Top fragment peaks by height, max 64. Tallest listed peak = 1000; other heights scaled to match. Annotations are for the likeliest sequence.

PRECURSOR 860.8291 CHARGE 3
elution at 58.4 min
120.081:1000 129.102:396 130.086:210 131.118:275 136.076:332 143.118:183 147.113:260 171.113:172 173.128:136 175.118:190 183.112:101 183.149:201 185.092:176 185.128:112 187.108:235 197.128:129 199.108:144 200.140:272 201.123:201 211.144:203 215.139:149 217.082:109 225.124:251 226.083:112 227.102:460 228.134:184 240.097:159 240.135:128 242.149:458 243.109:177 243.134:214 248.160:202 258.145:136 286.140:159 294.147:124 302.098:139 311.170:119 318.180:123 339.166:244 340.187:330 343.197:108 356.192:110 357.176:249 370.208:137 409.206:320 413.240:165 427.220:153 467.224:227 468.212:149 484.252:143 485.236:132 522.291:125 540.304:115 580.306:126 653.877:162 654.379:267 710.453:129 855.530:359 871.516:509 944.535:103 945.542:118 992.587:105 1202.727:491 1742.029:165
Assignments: y1+ at 147.11, y8+ at 855.53, y9+ at 992.59, y11+ at 1202.73, y16+ at 1742.03, y16++ at 871.52, b2+ at 242.15, b3+ at 370.21, b4+ at 484.25, y1-H2O+ at 129.10, y1-NH3+ at 130.09, y2-H2O+ at 200.14, y2-NH3+ at 201.12, y5-NH3++ at 258.15, b2-NH3+ at 225.12, b4-NH3+ at 467.22, b5-NH3+ at 580.31, internal-NIE-H2O at 339.17, internal-EIP at 340.19, internal-QNI at 356.19, internal-NIE at 357.18, internal-PEIS at 427.22, internal-QNIE at 485.24, internal-PEISL at 540.30
Match: LQQNIEIPEISLPIHPIITNVAK (90%)
Calculated monoisotopic mass: 2579.4687 Da; Error: -1.2 ppm; Matched intensity: 43%; Cleavages seen: 8 of 22; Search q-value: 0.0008; Protein match: Cytoplasmic dynein 1 heavy chain 1 (Dync1h1, Q9JHU4); Termini: one end was not made by the enzyme; Residues whose order the peaks leave open: L1-Q2, I5-I7, P8-L12, P13-I14, P16-A22

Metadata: The sample originates from Mus musculus. Sample conditions: material: kidney mitochondrial membranes; genotype: Ndufs4 knockout (-/-); health: Leigh syndrome model; time: age 4-5 weeks. The protease used was trypsin. The instrument was Q Exactive HF, and the fragmentation method was HCD.